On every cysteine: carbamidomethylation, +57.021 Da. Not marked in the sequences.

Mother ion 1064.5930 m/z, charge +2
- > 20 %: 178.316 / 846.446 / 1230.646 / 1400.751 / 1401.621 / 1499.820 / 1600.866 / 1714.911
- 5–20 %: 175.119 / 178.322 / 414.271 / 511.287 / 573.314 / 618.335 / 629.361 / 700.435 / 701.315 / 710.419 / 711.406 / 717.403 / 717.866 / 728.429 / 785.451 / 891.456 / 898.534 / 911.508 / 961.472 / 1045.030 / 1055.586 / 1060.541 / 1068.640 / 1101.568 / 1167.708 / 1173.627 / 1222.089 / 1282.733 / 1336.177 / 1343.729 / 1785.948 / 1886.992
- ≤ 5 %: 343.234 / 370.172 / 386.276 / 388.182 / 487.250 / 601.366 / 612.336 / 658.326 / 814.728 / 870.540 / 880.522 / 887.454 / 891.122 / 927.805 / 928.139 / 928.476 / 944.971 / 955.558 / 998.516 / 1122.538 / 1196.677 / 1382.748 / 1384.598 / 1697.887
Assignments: y1 175.119, y5 618.335, y6 717.403, y7 846.446, y8 961.472, y9 1060.541, y10 1173.627, y11 1230.646, y12 1343.729, y13 1400.751, y14 1499.820, y15 1600.866, y16 1714.911, y17 1785.948, y18 1886.992, b3 343.234, b4 414.271, b6 629.361, b7 728.429, b8 785.451, b9 898.534, b10 955.558, b11 1068.640, b12 1167.708, b13 1282.733, y13-18 1382.748, y16-17 1697.887, b5-17 511.287, b6-17 612.336, b7-18 710.419, b7-17 711.406, b9-18 880.522, a4 386.276, a6 601.366, a7 700.435, a9 870.540, precursor-18(2+) 1055.586, TANT internal 388.182
Ranking:
- KITANTVGLGLVDEVGSWLR (99%)
PTMs: none | Molecular formula: C95H158N26O29 | Mass error: +1.2 ppm | Matched intensity: 77% | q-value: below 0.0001 | Measured neutral mass: 2127.171 Da | Stretches of unproven order: K1-I2, G16-L19

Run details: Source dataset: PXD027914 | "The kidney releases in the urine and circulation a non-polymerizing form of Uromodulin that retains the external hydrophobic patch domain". Conditions of this sample: organism: Homo sapiens; method: Orbitrap Fusion Lumos, trypsin digest, EThcD. Protein cleavage by trypsin. The data were collected using HCD fragmentation.